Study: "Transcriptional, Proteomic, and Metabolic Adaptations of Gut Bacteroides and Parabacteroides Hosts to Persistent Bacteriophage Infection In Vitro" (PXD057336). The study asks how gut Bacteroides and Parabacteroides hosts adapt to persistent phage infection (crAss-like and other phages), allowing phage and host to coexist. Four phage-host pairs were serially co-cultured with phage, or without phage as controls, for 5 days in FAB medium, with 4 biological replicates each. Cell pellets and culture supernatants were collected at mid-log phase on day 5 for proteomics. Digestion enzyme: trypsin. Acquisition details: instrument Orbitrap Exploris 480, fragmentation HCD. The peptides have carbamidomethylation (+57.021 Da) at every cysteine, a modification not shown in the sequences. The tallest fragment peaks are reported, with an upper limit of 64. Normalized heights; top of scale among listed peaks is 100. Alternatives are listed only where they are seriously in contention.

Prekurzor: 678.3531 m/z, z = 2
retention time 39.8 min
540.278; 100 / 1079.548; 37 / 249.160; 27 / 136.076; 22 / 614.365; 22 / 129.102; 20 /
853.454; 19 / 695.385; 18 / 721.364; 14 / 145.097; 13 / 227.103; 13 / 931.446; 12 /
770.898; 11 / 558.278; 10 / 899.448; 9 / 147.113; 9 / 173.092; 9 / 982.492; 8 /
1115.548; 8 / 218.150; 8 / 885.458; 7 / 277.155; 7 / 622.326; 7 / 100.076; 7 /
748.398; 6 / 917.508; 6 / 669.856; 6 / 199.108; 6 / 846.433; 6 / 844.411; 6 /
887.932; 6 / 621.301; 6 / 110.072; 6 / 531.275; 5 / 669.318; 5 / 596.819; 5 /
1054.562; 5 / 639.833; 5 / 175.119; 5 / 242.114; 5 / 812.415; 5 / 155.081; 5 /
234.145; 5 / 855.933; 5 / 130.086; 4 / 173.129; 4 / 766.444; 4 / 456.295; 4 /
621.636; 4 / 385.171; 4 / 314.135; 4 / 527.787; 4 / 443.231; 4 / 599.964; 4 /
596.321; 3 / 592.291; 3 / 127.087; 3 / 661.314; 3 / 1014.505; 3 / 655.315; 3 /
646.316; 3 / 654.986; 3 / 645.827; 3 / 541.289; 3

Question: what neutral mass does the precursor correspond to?
Take the m/z, subtract 1.00728, multiply what remains by 2, and you get 1354.692 Da.

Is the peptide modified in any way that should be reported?
None.

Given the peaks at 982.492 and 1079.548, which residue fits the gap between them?
Peak-to-peak difference 97.056; matches proline (P), residue mass 97.053.

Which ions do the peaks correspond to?
540.278 -> y11²⁺, 1079.548 -> y11, 249.160 -> a2, 136.076 -> Y immonium, 129.102 -> y1-H2O, 853.454 -> y9, 695.385 -> y7, 227.103 -> internal PE, 147.113 -> y1, 982.492 -> y10, 277.155 -> b2, 199.108 -> internal PE-CO, 110.072 -> H immonium, 531.275 -> y11-H2O²⁺, 596.819 -> y12²⁺, 234.145 -> y2, 130.086 -> y1-NH3, 385.171 -> internal PESA, 314.135 -> internal PES, 661.314 -> b6

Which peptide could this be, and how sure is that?
YLPESAPHGAVSK
How sure: confident
Probable second peptide in the scan: IKTEHYEPAIR/2 at m/z 678.87, with 175.119 -> y1, 456.295 -> y4, 748.398 -> y6, 885.458 -> y7, 1014.505 -> y8, 1115.548 -> y9